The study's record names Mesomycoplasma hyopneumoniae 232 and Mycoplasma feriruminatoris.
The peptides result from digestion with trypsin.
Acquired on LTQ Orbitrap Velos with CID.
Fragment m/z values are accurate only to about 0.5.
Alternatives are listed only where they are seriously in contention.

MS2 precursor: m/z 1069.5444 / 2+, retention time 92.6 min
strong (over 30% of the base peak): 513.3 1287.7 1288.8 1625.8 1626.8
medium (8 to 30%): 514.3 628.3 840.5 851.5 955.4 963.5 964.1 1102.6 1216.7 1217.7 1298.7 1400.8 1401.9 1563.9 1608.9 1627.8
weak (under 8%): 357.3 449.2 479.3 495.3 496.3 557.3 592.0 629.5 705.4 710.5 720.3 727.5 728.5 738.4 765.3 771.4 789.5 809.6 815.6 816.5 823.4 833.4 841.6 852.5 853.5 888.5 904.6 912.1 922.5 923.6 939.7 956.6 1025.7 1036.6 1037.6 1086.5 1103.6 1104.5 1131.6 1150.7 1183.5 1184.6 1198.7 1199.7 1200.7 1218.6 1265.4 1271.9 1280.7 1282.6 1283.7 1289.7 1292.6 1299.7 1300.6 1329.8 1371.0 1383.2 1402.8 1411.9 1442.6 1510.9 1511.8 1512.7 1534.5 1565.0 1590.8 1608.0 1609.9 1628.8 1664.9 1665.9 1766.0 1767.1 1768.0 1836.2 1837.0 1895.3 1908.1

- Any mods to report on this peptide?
  No.

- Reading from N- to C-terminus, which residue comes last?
  Arginine, symbol R.

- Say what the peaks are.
  513.3 (y5); 628.3 (y6); 727.5 (y7); 840.5 (y8); 955.4 (y9); 1102.6 (y10); 1216.7 (y11); 1287.7 (y12); 1400.8 (y13); 1563.9 (y14); 1664.9 (y15); 1766.0 (y16); 738.4 (b6); 851.5 (b7); 922.5 (b8); 1036.6 (b9); 1183.5 (b10); 1298.7 (b11); 1510.9 (b13); 1625.8 (b14); 495.3 (y5-H2O); 496.3 (y5-NH3); 1198.7 (y11-H2O); 1199.7 (y11-NH3); 557.3 (b5-H2O); 720.3 (b6-H2O); 833.4 (b7-H2O); 904.6 (b8-H2O); 1280.7 (b11-H2O); 1608.9 (b14-NH3); 514.3 (y5 M+1); 728.5 (y7 M+1); 841.6 (y8 M+1); 852.5 (b7 M+1); 1103.6 (y10 M+1); 1184.6 (b10 M+1); 1200.7 (y11-NH3 M+1); 1288.8 (y12 M+1); 1299.7 (b11 M+1); 1401.9 (y13 M+1); 1511.8 (b13 M+1); 1565.0 (y14 M+1); 1609.9 (b14-NH3 M+1); 1626.8 (b14 M+1); 1665.9 (y15 M+1)

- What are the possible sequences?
  KDETTYIANFDIVDPLAGR (secure, 99%)

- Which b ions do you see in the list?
  b6, b7, b8, b9, b10, b11, b13 and b14.